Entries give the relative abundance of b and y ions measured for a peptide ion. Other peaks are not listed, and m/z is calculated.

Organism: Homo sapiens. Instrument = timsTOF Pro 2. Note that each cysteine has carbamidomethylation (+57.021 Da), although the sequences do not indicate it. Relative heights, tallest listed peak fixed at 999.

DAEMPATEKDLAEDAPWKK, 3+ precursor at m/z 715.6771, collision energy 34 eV
(187.071, 69) (b2)
(275.208, 103) (y2)
(315.192, 55) (y5^2+)
(316.114, 999) (b3)
(372.706, 48) (y6^2+)
(437.227, 210) (y7^2+)
(447.154, 101) (b4)
(461.287, 38) (y3)
(472.745, 48) (y8^2+)
(529.287, 94) (y9^2+)
(544.207, 18) (b5)
(558.340, 357) (y4)
(586.801, 63) (y10^2+)
(629.377, 293) (y5)
(636.792, 48) (b12^2+)
(650.848, 86) (y11^2+)
(715.370, 89) (y12^2+)
(744.404, 91) (y6)
(765.894, 167) (y13^2+)
(794.346, 51) (b15^2+)
(801.412, 179) (y14^2+)
(845.335, 83) (b8)
(849.938, 756) (y15^2+)
(873.446, 136) (y7)
(915.459, 192) (y16^2+)
(944.484, 83) (y8)
(979.980, 146) (y17^2+)
(1057.568, 18) (y9)
(1088.456, 40) (b10)
(1172.595, 99) (y10)
(1201.541, 61) (b11)
(1272.578, 65) (b12)
(1300.690, 45) (y11)
(1401.620, 93) (b13)
(1429.732, 86) (y12)
(1530.780, 65) (y13)
(1601.817, 36) (y14)

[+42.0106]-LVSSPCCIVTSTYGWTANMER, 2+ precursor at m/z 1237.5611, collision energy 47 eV
(429.234, 407) (b4)
(435.202, 185) (y3)
(549.245, 629) (y4)
(620.282, 833) (y5)
(721.330, 370) (y6)
(907.409, 833) (y7)
(964.431, 999) (y8)
(1127.494, 906) (y9)
(1159.549, 185) (b10)
(1416.621, 426) (y12)
(1510.692, 204) (b13)
(1515.690, 204) (y13)

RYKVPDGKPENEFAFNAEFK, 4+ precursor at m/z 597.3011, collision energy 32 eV
(294.181, 999) (y2)
(320.172, 683) (b2)
(378.190, 489) (y6^2+)
(380.211, 805) (b6^2+)
(448.267, 357) (b3)
(472.769, 275) (b8^2+)
(494.261, 245) (y4)
(547.335, 989) (b4)
(585.817, 703) (b10^2+)
(608.304, 377) (y5)
(642.838, 418) (b11^2+)
(644.388, 255) (b5)
(721.833, 347) (y12^2+)
(755.372, 500) (y6)
(759.415, 204) (b6)
(816.412, 377) (b14^2+)
(826.409, 601) (y7)
(944.531, 612) (b8)
(973.478, 612) (y8)
(1102.520, 235) (y9)
(1413.712, 285) (b12)
(1442.659, 296) (y12)

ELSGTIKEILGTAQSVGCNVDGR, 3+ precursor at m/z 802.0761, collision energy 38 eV
(232.140, 526) (y2)
(347.167, 421) (y3)
(360.658, 473) (y6^2+)
(389.169, 305) (y7^2+)
(486.274, 831) (b9^2+)
(488.235, 568) (b5)
(546.249, 662) (y10^2+)
(560.279, 452) (y5)
(581.767, 337) (y11^2+)
(601.319, 147) (b6)
(621.851, 442) (b12^2+)
(720.309, 999) (y6)
(721.398, 421) (b14^2+)
(729.414, 315) (b7)
(764.914, 473) (b15^2+)
(777.331, 988) (y7)
(876.399, 683) (y8)
(958.997, 105) (y18^2+)
(963.431, 494) (y9)
(971.541, 631) (b9)
(979.996, 599) (b19^2+)
(1081.547, 505) (y21^2+)
(1084.625, 747) (b10)
(1091.490, 147) (y10)
(1162.527, 389) (y11)
(1242.694, 252) (b12)
(1263.575, 379) (y12)
(1313.731, 568) (b13)
(1320.596, 305) (y13)
(1441.790, 105) (b14)
(1528.822, 116) (b15)

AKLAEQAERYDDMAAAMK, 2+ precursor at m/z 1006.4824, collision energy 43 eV
(278.153, 786) (y2)
(349.190, 999) (y3)
(420.228, 164) (y4)
(622.305, 410) (y6)
(737.332, 737) (y7)
(1275.633, 410) (b11)
(1390.660, 884) (b12)
(1521.700, 213) (b13)
(1663.774, 491) (b15)

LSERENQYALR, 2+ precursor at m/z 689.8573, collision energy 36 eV
(522.303, 310) (y4)
(650.362, 471) (y5)
(764.405, 999) (y6)
(857.411, 230) (b7)
(1020.474, 562) (b8)
(1204.596, 528) (b10)

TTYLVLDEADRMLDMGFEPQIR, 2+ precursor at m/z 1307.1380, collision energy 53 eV
(479.250, 744) (b4)
(513.314, 234) (y4)
(977.487, 999) (y8)
(1006.509, 574) (b9)
(1636.789, 701) (b14)

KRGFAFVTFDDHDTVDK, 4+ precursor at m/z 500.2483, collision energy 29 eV
(262.140, 77) (y2)
(354.203, 248) (b6^2+)
(357.674, 163) (y6^2+)
(462.256, 813) (y4)
(472.701, 465) (y8^2+)
(489.293, 108) (b4)
(546.236, 550) (y9^2+)
(560.330, 999) (b5)
(577.283, 372) (y5)
(596.759, 356) (y10^2+)
(707.399, 209) (b6)
(714.342, 186) (y6)
(806.467, 178) (b7)
(819.389, 310) (b14^2+)
(829.369, 217) (y7)
(944.396, 77) (y8)
(1091.464, 85) (y9)

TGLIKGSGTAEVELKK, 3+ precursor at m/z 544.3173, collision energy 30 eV
(272.160, 94) (b3)
(275.208, 961) (y2)
(373.226, 330) (y6^2+)
(385.245, 688) (b4)
(388.292, 283) (y3)
(408.745, 726) (y7^2+)
(487.779, 207) (y9^2+)
(508.275, 584) (b11^2+)
(513.340, 452) (b5)
(517.334, 556) (y4)
(557.809, 434) (b12^2+)
(559.806, 659) (y11^2+)
(616.403, 556) (y5)
(623.854, 659) (y12^2+)
(680.396, 688) (y13^2+)
(714.414, 226) (b8)
(745.445, 198) (y6)
(815.462, 716) (b9)
(816.483, 999) (y7)
(886.499, 217) (b10)
(917.530, 94) (y8)
(1015.542, 556) (b11)
(1061.584, 94) (y10)
(1118.605, 320) (y11)
(1243.653, 519) (b13)
(1246.700, 490) (y12)

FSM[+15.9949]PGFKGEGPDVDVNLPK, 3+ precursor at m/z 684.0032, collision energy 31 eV
(244.166, 304) (y2)
(382.143, 224) (b3)
(392.732, 293) (y7^2+)
(471.293, 327) (y4)
(498.772, 63) (y9^2+)
(527.282, 126) (y10^2+)
(570.361, 321) (y5)
(576.263, 293) (b11^2+)
(633.777, 195) (b12^2+)
(684.362, 132) (y13^2+)
(685.388, 333) (y6)
(757.896, 184) (y14^2+)
(784.456, 57) (y7)
(786.407, 69) (y15^2+)
(834.933, 999) (y16^2+)
(899.483, 63) (y8)
(908.451, 310) (y17^2+)
(951.967, 57) (y18^2+)
(996.536, 276) (y9)
(997.445, 144) (b9)
(1054.466, 258) (b10)
(1239.622, 190) (y12)
(1514.785, 212) (y14)

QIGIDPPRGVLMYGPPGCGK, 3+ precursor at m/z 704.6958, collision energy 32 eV
(242.150, 75) (b2)
(299.171, 178) (b3)
(308.150, 383) (y6^2+)
(336.660, 253) (y7^2+)
(364.165, 370) (y3)
(412.255, 89) (b4)
(418.192, 185) (y8^2+)
(421.186, 329) (y4)
(517.293, 260) (b10^2+)
(518.239, 527) (y5)
(527.282, 68) (b5)
(615.292, 459) (y6)
(672.313, 356) (y7)
(744.876, 198) (y14^2+)
(793.403, 999) (y15^2+)
(835.377, 68) (y8)
(850.916, 547) (y16^2+)
(907.458, 301) (y17^2+)
(935.969, 540) (y18^2+)
(966.417, 267) (y9)
(992.511, 68) (y19^2+)
(1079.501, 157) (y10)
(1146.663, 68) (b11)

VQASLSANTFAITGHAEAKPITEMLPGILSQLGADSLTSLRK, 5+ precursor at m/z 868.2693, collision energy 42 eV
(228.134, 799) (b2)
(299.171, 133) (b3)
(303.214, 173) (y2)
(503.330, 999) (y4)
(580.835, 320) (y11^2+)
(604.378, 746) (y5)
(717.462, 533) (y6)
(749.886, 133) (b15^2+)
(771.400, 360) (b8)
(829.975, 160) (y16^2+)
(919.521, 559) (y8)
(949.492, 133) (b19^2+)
(990.558, 493) (y9)
(1047.579, 266) (y10)
(1090.553, 146) (b11)
(1160.663, 346) (y11)
(1169.605, 200) (b23^2+)
(1220.678, 306) (y23^2+)
(1288.722, 400) (y12)
(1304.684, 266) (b13)
(1375.754, 440) (y13)
(1488.813, 759) (y28^2+)

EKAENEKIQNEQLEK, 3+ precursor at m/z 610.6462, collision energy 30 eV
(258.145, 137) (b2)
(276.155, 337) (y2)
(389.239, 899) (y3)
(471.748, 674) (b8^2+)
(517.298, 774) (y4)
(572.267, 275) (b5)
(629.836, 662) (y10^2+)
(646.341, 475) (y5)
(657.320, 512) (b11^2+)
(686.857, 837) (y11^2+)
(751.378, 674) (y12^2+)
(760.384, 999) (y6)
(786.897, 537) (y13^2+)
(888.442, 137) (y7)
(1001.526, 562) (y8)
(1313.633, 150) (b11)

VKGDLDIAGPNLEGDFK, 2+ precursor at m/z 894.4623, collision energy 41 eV
(294.181, 449) (y2)
(400.219, 348) (b4)
(466.230, 303) (y4)
(513.303, 471) (b5)
(595.272, 270) (y5)
(628.330, 595) (b6)
(708.356, 517) (y6)
(741.414, 471) (b7)
(812.451, 573) (b8)
(822.399, 112) (y7)
(869.473, 999) (b9)
(919.452, 157) (y8)
(976.473, 550) (y9)
(1047.510, 236) (y10)
(1160.595, 561) (y11)
(1275.622, 247) (y12)
(1388.706, 853) (y13)
(1494.743, 471) (b15)
(1560.754, 427) (y15)